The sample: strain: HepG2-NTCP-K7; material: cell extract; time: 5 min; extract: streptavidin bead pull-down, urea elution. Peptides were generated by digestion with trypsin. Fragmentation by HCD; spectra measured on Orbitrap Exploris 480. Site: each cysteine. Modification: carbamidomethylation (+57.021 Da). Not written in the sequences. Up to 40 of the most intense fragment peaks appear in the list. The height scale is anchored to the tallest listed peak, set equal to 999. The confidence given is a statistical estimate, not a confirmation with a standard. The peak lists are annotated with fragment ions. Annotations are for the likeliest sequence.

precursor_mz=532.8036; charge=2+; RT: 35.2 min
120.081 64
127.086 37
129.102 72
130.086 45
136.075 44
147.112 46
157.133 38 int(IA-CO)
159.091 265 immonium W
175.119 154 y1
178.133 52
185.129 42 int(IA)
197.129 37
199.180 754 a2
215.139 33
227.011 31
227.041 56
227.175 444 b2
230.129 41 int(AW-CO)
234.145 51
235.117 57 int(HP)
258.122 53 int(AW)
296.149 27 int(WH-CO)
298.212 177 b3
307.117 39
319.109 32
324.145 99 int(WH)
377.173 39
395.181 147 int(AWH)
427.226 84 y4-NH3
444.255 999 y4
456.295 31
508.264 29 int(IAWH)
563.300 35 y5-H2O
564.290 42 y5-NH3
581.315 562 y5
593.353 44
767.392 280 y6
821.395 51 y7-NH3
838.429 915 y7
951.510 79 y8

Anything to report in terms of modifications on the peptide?
No, none.

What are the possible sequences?
IIAWHPTAR
Match confidence: almost certain, 99%
Not ruled out: none close